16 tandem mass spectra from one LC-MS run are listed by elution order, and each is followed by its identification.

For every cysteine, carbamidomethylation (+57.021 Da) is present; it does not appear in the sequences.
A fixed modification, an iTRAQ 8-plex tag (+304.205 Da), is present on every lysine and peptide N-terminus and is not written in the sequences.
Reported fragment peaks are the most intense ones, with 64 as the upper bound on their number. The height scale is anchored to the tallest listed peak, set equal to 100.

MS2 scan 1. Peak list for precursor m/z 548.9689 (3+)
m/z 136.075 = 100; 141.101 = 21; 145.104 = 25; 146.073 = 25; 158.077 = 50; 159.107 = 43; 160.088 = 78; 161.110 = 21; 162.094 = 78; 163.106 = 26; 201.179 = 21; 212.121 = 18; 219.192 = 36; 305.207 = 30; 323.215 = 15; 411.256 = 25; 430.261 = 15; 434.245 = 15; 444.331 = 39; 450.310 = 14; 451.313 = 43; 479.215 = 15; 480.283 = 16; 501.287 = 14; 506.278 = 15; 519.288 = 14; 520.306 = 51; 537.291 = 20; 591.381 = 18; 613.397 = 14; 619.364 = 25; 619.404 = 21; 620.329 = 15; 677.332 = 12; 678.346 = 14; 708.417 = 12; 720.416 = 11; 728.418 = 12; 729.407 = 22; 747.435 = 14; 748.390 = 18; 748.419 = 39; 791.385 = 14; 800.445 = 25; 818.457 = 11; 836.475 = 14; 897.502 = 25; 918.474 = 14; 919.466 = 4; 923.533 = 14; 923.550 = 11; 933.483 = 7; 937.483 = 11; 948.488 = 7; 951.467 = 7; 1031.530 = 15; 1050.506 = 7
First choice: SQVEPADYK - firm, 99%
Identified fragments: 136.075 (imm(Y)) | 520.306 (b2) | 451.313 (y1) | 748.419 (b4) | 619.364 (b3) | 800.445 (y4) | 897.502 (y5) | 729.407 (y3) | 591.381 (a3) | 1031.530 (b7) | 720.416 (a4)

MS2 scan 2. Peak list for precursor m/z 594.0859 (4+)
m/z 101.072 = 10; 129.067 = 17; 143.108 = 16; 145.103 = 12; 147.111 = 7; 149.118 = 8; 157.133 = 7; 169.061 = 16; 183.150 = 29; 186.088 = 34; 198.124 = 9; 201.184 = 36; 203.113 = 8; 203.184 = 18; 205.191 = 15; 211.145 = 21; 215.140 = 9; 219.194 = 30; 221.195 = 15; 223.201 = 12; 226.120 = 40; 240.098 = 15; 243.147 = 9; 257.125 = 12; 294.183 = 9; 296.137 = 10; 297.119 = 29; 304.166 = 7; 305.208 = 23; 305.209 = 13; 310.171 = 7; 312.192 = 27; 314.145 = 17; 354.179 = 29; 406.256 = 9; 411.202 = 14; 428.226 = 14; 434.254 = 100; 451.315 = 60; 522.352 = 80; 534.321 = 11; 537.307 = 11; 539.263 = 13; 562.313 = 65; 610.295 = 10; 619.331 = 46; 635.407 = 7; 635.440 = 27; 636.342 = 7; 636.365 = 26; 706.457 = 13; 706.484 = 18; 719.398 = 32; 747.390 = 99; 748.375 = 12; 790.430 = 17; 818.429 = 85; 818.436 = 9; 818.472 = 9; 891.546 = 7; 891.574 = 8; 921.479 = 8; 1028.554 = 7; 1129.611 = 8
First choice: EQGQAPITPQQGQALAK - firm, 99%
Identified fragments: 434.254 (b1) | 747.390 (b4) | 818.429 (b5) | 522.352 (y2) | 562.313 (b2) | 451.315 (y1) | 619.331 (b3) | 186.088 (int QG) | 719.398 (a4) | 183.150 (int PI-CO) | 635.440 (y3) | 312.192 (int PIT) | 211.145 (int PI) | 706.484 (y4) | 314.145 (int QGQ) | 790.430 (a5) | 305.209 (whole tag) | 257.125 (int QQ) | 534.321 (a2) | 101.072 (imm(Q)) | 610.295 (int PQQGQA) | 406.256 (a1) | 215.140 (int IT) | 1129.611 (b8) | 891.546 (y6) | 1028.554 (b7)

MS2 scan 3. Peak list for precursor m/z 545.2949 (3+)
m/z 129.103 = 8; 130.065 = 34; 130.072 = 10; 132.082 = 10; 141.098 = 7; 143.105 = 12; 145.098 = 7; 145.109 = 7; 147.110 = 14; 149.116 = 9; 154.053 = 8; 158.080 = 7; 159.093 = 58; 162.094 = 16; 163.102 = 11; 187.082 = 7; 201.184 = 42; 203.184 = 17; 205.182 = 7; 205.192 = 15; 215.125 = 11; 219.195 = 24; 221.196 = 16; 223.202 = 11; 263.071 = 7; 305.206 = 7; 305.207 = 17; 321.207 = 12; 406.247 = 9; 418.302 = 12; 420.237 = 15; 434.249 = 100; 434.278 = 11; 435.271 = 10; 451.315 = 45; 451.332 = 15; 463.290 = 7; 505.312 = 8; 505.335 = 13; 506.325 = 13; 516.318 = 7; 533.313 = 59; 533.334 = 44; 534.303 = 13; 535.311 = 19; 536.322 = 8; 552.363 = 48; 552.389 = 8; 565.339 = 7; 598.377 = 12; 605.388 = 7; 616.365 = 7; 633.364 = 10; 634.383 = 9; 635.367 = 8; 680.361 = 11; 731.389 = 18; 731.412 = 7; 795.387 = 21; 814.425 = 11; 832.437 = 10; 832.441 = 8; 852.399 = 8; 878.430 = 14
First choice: EVM[+15.9949]DTWTK - firm, 98%
Identified fragments: 434.249 (b1) | 159.093 (imm(W)) | 552.363 (y2) | 451.315 (y1) | 795.387 (b4) | 731.389 (b4-CH4SO) | 878.430 (b5-H2O) | 505.335 (a2) | 680.361 (b3) | 832.437 (b5-CH4SO)

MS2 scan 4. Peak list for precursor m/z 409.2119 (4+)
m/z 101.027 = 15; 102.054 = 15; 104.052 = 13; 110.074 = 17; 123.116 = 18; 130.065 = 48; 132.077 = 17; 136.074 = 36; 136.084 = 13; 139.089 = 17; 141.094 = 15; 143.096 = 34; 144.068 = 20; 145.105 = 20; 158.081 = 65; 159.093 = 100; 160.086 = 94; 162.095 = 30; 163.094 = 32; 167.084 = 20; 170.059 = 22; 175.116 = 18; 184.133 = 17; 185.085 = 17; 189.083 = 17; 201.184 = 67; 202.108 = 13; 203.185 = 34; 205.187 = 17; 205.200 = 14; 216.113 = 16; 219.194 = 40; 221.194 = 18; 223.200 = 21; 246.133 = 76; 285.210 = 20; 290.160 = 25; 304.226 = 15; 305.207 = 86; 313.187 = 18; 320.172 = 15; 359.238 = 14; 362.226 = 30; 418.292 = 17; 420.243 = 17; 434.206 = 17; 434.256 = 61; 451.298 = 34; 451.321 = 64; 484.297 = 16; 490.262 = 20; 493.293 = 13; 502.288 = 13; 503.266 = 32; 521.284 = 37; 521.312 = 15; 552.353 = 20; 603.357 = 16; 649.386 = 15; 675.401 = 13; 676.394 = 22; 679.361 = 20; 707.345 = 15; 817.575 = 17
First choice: ESWEMDTK - good, 90%
Identified fragments: 159.093 (imm(W)) | 451.321 (y1) | 434.256 (b1) | 521.284 (b2) | 679.361 (a3) | 649.386 (y3-H2O) | 102.054 (imm(E)) | 104.052 (imm(M)) | 493.293 (a2)

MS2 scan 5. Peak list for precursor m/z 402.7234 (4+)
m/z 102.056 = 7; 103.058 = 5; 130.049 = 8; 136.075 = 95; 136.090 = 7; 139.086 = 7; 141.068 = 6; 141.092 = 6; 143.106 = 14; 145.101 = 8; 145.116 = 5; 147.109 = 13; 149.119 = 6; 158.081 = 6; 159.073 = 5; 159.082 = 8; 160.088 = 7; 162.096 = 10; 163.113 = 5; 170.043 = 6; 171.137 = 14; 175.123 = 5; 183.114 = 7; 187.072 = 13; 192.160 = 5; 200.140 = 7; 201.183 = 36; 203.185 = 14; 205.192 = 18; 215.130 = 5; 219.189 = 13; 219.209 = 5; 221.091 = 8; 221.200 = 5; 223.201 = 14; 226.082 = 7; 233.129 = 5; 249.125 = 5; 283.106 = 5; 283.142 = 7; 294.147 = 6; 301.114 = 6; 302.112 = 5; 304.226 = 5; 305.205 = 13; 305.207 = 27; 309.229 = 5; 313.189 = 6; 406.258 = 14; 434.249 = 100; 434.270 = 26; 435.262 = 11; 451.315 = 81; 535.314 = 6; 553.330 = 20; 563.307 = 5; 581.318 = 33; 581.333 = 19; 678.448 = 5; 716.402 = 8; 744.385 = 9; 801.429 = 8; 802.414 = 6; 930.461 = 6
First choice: EFYGENIK - good, 95%
Identified fragments: 434.249 (b1) | 136.075 (imm(Y)) | 451.315 (y1) | 581.318 (b2) | 553.330 (a2) | 406.258 (a1) | 187.072 (int GE) | 744.385 (b3) | 716.402 (a3) | 221.091 (int YG) | 102.056 (imm(E)) | 930.461 (b5) | 301.114 (int GEN) | 678.448 (y3) | 563.307 (b2-H2O)

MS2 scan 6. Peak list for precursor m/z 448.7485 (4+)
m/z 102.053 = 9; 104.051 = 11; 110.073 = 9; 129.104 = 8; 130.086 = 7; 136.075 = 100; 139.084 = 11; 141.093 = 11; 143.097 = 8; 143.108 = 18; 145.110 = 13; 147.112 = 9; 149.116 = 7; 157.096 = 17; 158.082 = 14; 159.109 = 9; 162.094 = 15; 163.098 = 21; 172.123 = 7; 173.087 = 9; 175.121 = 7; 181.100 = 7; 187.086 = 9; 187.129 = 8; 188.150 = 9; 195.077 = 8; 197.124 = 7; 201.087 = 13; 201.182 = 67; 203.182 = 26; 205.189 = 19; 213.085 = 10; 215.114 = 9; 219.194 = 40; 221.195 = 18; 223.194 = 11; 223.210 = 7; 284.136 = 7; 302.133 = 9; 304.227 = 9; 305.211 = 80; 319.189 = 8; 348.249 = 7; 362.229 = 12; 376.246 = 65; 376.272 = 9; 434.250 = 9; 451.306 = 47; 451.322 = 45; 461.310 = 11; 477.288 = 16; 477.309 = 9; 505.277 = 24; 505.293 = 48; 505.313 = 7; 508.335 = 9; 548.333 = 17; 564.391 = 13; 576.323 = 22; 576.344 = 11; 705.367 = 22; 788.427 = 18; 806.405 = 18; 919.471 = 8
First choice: AEAETMYQIK - firm, 99%
Identified fragments: 136.075 (imm(Y)) | 305.211 (whole tag) | 376.246 (b1) | 505.293 (b2) | 451.322 (y1) | 576.323 (b3) | 705.367 (b4) | 806.405 (b5) | 548.333 (a3) | 477.288 (a2) | 564.391 (y2) | 104.051 (imm(M)) | 102.053 (imm(E)) | 302.133 (int AET) | 348.249 (a1)

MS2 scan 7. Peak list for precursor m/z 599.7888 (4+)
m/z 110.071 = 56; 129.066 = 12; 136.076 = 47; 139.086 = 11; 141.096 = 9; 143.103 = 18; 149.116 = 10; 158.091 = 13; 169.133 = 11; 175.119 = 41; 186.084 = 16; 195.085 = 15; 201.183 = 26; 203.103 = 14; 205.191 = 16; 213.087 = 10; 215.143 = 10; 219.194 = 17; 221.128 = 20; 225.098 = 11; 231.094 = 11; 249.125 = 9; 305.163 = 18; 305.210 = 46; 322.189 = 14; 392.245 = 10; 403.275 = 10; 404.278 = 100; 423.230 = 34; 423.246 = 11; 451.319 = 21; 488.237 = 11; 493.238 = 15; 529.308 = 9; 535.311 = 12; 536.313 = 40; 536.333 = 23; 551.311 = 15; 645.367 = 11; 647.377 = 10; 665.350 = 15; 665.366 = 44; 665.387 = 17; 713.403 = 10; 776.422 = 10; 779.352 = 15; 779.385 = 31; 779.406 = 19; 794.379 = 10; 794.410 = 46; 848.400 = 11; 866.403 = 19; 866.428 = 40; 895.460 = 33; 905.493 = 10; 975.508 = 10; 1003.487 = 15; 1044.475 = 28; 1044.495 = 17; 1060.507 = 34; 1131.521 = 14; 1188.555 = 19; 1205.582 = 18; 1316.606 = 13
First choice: VMEDSHGAGQGQTEELTFR - firm, 99%
Identified fragments: 404.278 (b1) | 110.071 (imm(H)) | 305.210 (whole tag) | 794.410 (y6) | 665.366 (y5) | 175.119 (y1) | 866.428 (b5) | 536.313 (y4) | 423.230 (y3) | 1060.507 (b7) | 895.460 (y7) | 779.385 (b4) | 221.128 (int TF-CO) | 866.403 (b14 2+) | 1188.555 (b9) | 305.163 (y2-NH3) | 1003.487 (b6) | 493.238 (b6-H2O 2+) | 1131.521 (b8) | 322.189 (y2) | 1316.606 (b10) | 158.091 (y1-NH3) | 129.066 (int GA) | 535.311 (b2) | 848.400 (b5-H2O) | 225.098 (int SH) | 249.125 (int TF)

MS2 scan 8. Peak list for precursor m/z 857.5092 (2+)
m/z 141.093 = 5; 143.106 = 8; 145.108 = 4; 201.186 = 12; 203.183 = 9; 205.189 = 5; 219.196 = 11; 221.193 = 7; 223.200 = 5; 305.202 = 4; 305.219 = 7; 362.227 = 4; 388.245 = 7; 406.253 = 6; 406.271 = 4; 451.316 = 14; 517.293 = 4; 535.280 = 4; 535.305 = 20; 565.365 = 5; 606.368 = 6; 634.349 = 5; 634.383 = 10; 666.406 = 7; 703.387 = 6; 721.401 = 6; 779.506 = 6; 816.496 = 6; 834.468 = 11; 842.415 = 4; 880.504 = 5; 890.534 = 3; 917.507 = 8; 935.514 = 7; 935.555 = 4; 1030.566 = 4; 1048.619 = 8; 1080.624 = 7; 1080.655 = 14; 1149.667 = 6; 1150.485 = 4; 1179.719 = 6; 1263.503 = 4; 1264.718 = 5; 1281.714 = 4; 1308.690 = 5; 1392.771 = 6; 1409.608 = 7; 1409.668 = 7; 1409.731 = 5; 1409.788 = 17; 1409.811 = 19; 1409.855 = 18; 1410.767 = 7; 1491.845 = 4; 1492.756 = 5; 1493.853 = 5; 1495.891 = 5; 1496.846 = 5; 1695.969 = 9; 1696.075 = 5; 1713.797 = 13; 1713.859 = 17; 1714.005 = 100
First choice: TEVSLTLTNK - firm, 99%
Identified fragments: 535.305 (b2) | 1080.655 (y7) | 451.316 (y1) | 634.383 (b3) | 1048.619 (b7) | 917.507 (b6-H2O) | 666.406 (y3) | 606.368 (a3) | 1149.667 (b8) | 721.401 (b4) | 1179.719 (y8) | 406.253 (b1) | 703.387 (b4-H2O) | 779.506 (y4) | 565.365 (y2) | 517.293 (b2-H2O)

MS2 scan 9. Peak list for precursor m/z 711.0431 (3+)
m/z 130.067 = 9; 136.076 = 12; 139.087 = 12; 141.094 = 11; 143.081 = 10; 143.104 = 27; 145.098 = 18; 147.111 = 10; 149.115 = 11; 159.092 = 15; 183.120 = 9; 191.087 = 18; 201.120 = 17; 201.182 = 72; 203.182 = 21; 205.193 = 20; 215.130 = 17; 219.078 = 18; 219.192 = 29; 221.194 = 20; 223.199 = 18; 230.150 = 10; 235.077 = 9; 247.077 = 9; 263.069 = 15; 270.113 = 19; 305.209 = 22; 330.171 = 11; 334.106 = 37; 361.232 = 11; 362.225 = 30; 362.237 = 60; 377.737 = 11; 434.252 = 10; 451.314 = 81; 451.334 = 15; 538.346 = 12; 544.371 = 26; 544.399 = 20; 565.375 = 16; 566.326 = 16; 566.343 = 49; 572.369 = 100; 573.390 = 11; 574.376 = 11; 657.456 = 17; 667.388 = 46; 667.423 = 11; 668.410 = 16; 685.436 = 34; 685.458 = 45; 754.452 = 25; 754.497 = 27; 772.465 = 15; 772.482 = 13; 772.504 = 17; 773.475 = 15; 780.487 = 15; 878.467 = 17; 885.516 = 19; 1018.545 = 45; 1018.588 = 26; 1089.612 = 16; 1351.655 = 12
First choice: GPLLSMDAM[+15.9949]DLTDK - firm, 98%
Identified fragments: 572.369 (b3) | 451.314 (y1) | 362.237 (b1) | 566.343 (y2) | 667.388 (y3) | 685.458 (b4) | 1018.545 (b7) | 334.106 (int SMD) | 544.371 (a3) | 305.209 (whole tag) | 885.516 (b6-H2O) | 657.456 (a4) | 878.467 (y5-NH3) | 1089.612 (b8) | 780.487 (y4) | 772.482 (b5) | 1351.655 (b10)

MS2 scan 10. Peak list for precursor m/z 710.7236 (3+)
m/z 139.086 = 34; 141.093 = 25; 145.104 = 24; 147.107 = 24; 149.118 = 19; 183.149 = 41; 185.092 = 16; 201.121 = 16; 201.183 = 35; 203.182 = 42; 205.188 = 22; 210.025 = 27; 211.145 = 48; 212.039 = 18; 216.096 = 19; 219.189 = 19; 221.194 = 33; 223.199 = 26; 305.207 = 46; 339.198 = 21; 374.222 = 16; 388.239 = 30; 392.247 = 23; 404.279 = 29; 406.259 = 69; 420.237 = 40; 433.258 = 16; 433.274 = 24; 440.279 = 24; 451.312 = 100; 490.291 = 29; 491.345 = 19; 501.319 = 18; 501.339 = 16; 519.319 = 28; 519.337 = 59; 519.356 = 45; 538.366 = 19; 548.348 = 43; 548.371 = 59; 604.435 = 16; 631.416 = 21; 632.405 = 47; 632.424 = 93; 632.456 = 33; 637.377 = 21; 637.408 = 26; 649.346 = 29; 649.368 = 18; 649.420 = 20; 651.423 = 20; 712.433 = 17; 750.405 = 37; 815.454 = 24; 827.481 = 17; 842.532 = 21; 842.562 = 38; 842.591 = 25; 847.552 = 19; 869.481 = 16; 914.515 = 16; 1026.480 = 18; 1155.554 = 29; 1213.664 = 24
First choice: QGPYFEEPLQWK - good, 90%
Identified fragments: 451.312 (y1) | 750.405 (b4) | 490.291 (b2) | 1155.554 (b7) | 637.408 (y2) | 433.274 (b1)

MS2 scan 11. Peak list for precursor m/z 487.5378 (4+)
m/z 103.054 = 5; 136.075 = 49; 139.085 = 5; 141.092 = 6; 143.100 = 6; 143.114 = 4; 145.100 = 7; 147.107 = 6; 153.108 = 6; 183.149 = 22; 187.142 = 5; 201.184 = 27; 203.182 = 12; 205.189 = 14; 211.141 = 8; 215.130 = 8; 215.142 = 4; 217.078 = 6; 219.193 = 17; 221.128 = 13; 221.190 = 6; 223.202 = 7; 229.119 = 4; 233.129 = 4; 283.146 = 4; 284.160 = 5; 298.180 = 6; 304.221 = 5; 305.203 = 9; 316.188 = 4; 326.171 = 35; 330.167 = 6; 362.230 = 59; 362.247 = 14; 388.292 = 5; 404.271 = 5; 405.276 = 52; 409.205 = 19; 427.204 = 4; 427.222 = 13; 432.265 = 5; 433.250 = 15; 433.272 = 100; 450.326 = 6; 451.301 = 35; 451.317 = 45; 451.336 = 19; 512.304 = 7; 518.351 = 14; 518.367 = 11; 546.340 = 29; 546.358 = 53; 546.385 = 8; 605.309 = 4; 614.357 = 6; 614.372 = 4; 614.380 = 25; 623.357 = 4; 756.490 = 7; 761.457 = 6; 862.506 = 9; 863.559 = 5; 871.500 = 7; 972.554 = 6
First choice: GALPLDTITFYK - firm, 99%
Identified fragments: 433.272 (b2) | 362.230 (b1) | 546.358 (b3) | 405.276 (a2) | 136.075 (imm(Y)) | 451.317 (y1) | 326.171 (int PLD) | 614.380 (y2) | 518.367 (a3) | 862.506 (y4) | 756.490 (b5) | 972.554 (b7) | 761.457 (y3) | 330.167 (int LDT) | 229.119 (int LD) | 316.188 (int TIT)

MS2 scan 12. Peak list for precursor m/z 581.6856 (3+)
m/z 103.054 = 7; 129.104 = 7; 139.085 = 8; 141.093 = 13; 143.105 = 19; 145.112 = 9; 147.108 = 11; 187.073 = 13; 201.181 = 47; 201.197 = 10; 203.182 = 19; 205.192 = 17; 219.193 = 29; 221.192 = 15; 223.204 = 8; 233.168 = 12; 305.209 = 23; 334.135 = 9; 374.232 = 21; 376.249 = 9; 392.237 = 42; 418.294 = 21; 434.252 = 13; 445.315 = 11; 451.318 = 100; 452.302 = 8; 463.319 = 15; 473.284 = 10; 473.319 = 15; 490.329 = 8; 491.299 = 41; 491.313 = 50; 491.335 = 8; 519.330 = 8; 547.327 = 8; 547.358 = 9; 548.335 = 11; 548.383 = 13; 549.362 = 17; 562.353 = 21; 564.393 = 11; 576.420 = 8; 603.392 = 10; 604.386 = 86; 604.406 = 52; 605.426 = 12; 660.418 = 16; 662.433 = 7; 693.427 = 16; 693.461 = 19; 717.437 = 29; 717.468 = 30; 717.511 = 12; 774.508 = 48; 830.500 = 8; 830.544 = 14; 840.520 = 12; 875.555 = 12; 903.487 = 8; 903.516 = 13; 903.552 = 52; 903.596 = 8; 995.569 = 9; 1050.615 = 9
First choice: SVLIGEFLEK - firm, 99%
Identified fragments: 451.318 (y1) | 604.406 (b3) | 903.552 (b6) | 491.313 (b2) | 774.508 (b5) | 392.237 (b1) | 717.468 (b4) | 562.353 (y2-H2O) | 463.319 (a2) | 840.520 (y4) | 875.555 (a6) | 1050.615 (b7)

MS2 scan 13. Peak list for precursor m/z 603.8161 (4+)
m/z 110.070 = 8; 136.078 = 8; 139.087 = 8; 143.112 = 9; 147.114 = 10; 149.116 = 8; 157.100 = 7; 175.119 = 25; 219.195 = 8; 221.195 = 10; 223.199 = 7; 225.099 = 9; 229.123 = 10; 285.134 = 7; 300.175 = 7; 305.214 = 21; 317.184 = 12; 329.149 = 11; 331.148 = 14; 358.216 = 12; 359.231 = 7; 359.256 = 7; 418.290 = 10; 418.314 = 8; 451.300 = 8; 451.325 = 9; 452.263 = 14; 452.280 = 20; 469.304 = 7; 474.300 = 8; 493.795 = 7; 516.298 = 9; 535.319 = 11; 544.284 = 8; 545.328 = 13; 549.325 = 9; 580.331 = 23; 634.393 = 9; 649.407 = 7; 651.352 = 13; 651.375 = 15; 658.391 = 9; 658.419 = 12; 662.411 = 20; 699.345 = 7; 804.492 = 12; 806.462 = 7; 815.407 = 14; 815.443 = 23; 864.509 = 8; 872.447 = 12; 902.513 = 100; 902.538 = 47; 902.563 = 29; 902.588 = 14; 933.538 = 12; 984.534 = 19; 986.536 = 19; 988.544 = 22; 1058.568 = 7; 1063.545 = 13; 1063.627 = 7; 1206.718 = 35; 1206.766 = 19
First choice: FQAFLDVSHFTPDEVTVR - good, 90%
Identified fragments: 175.119 (y1) | 580.331 (b2) | 305.214 (whole tag) | 452.280 (b1) | 651.375 (b3) | 1063.545 (y9) | 872.447 (y15-H2O 2+) | 110.070 (imm(H)) | 474.300 (y4)

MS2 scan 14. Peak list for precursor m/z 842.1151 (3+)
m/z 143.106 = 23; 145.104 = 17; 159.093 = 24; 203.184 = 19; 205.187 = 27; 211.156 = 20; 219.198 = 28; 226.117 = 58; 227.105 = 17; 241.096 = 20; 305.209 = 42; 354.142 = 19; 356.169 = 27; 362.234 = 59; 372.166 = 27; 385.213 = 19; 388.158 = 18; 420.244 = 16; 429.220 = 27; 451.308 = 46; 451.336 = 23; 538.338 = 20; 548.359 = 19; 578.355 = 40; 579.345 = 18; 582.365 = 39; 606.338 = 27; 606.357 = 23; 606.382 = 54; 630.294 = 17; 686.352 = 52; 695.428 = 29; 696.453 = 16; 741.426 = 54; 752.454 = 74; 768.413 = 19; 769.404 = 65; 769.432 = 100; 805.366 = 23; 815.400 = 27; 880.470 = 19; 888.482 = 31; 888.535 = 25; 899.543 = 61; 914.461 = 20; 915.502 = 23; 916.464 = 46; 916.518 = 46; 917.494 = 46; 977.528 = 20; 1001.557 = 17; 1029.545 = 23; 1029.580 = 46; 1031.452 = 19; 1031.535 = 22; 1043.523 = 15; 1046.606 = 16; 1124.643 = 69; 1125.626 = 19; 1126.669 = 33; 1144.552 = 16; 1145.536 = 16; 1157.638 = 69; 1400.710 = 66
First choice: GPFYFIQGADPQFGLMK - firm, 99%
Identified fragments: 769.432 (b4) | 752.454 (y4) | 1157.638 (b7) | 1124.643 (y7) | 1400.710 (b10) | 899.543 (y5) | 362.234 (b1) | 741.426 (a4) | 1029.580 (b6) | 578.355 (a3) | 582.365 (y2) | 606.357 (b3)

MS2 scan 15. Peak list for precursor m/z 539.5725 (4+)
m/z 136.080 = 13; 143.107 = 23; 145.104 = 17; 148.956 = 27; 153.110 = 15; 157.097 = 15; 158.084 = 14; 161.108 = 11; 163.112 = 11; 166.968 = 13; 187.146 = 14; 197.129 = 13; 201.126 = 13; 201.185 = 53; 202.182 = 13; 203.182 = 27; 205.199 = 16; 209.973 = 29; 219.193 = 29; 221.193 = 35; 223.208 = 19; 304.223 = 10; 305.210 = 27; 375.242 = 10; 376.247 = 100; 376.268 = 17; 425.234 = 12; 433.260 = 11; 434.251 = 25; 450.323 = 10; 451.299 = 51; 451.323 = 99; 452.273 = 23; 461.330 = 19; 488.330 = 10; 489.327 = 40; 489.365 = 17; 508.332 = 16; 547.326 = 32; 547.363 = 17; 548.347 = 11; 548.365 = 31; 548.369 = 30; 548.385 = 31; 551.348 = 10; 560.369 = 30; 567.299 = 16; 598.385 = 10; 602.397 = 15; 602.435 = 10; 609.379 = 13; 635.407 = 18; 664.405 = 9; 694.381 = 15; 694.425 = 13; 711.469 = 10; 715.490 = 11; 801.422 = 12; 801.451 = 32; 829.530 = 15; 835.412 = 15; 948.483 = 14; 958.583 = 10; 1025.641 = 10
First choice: ALLLNELGGFTITGK - firm, 99%
Identified fragments: 376.247 (b1) | 451.323 (y1) | 489.327 (b2) | 305.210 (whole tag) | 461.330 (a2) | 508.332 (y2) | 829.530 (b5) | 609.379 (y3) | 715.490 (b4) | 958.583 (b6)

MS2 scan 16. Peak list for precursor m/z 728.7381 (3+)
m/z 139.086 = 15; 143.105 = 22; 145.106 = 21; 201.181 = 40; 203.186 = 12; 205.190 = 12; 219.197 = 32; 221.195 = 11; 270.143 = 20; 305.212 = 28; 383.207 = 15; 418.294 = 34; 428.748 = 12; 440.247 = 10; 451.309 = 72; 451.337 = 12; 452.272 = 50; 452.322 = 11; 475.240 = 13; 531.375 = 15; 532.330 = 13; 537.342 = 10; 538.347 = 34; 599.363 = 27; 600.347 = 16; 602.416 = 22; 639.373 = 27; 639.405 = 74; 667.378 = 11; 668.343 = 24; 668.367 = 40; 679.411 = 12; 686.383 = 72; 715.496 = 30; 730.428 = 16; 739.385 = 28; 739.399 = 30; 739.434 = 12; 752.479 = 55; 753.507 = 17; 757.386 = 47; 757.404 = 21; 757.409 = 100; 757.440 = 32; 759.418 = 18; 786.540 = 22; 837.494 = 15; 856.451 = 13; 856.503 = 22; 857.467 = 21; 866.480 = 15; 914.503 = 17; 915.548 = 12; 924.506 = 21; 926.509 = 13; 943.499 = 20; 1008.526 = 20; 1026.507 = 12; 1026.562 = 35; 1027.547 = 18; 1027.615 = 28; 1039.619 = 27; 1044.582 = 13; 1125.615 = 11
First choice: ILALAPTFEMNPMK - good, 90%
Identified fragments: 418.294 (b1) | 715.496 (b4) | 305.212 (whole tag) | 602.416 (b3) | 786.540 (b5) | 924.506 (y5) | 531.375 (b2) | 679.411 (y3)

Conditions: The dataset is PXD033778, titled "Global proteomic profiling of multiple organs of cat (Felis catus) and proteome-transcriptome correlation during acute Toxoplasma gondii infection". This sample is of Felis catus origin. The sample: time: 7 days post-infection. Digested with trypsin. Analysis was carried out on TripleTOF 5600.